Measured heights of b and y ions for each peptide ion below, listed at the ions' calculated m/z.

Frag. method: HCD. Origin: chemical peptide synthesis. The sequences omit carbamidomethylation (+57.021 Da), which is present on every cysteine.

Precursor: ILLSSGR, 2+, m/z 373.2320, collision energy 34
175.119	0.46 "y1"
227.175	0.17 "b2"
232.140	0.03 "y2"
319.172	0.06 "y3"
406.204	0.41 "y4"
519.289	1.00 "y5"
632.373	0.34 "y6"

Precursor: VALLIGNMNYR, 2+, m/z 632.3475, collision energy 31
171.113	0.57 "b2"
175.119	0.31 "y1"
284.197	0.87 "b3"
338.182	0.05 "y2"
349.158	0.04 "y5^2+"
397.281	0.24 "b4"
434.211	0.08 "y7^2+"
452.225	0.06 "y3"
510.365	0.01 "b5"
583.266	0.06 "y4"
697.309	0.09 "y5"
754.330	1.00 "y6"
812.470	0.01 "b8"
867.414	0.90 "y7"
980.498	0.44 "y8"
1093.582	0.13 "y9"
1164.619	0.04 "y10"

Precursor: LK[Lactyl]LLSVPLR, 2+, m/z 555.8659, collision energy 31
175.119	0.09 "y1"
286.182	0.01 "y5^2+"
288.203	0.01 "y2"
314.207	0.70 "b2"
385.256	0.19 "y3"
412.268	0.01 "b7^2+"
427.292	0.27 "b3"
484.324	0.07 "y4"
499.324	0.04 "y8^2+"
540.376	0.02 "b4"
571.356	0.37 "y5"
627.408	0.01 "b5"
684.440	0.52 "y6"
726.476	0.01 "b6"
797.524	1.00 "y7"
823.529	0.01 "b7"
997.640	0.07 "y8"

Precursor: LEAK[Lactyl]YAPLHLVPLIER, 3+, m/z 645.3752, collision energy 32
175.119	0.12 "y1"
243.134	0.59 "b2"
304.162	0.05 "y2"
314.171	0.33 "b3"
488.801	0.47 "y8^2+"
514.287	0.03 "b4"
593.869	0.59 "y10^2+"
627.382	0.22 "y5"
629.388	0.27 "y11^2+"
710.919	0.70 "y12^2+"
726.451	0.45 "y6"
810.977	0.41 "y13^2+"
839.535	0.32 "y7"
846.496	1.00 "y14^2+"
911.017	0.07 "y15^2+"
976.594	0.17 "y8"
1186.731	0.54 "y10"

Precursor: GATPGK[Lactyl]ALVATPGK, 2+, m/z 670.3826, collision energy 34
129.066	0.06 "b2"
147.113	0.31 "y1"
204.134	0.14 "y2"
230.114	0.17 "b3"
301.187	1.00 "y3"
402.235	0.21 "y4"
473.272	0.15 "y5"
555.830	0.61 "y11^2+"
572.340	0.11 "y6"
584.304	0.03 "b6"
606.353	0.06 "y12^2+"
685.424	0.13 "y7"
756.461	0.18 "y8"
956.578	0.09 "y9"
1013.599	0.21 "y10"
1110.652	0.28 "y11"

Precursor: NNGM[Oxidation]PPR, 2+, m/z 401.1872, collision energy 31
175.119	0.15 "y1"
229.093	0.23 "b2"
258.634	0.03 "y4^2+"
272.172	0.06 "y2"
286.115	0.13 "b3"
287.144	0.01 "y5^2+"
369.224	1.00 "y3"
433.150	0.05 "b4"
516.260	0.13 "y4"
573.281	0.49 "y5"
627.255	0.01 "b6"
687.324	0.11 "y6"

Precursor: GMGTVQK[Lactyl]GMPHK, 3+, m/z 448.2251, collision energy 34
147.113	0.23 "y1"
189.069	0.24 "b2"
246.091	0.01 "b3"
284.172	0.24 "y2"
381.224	1.00 "y3"
385.205	0.02 "y6^2+"
416.205	0.02 "b8^2+"
449.234	0.07 "y7^2+"
498.768	0.03 "y8^2+"
512.265	0.05 "y4"
569.286	0.65 "y5"
769.403	0.46 "y6"
897.461	0.21 "y7"
996.530	0.09 "y8"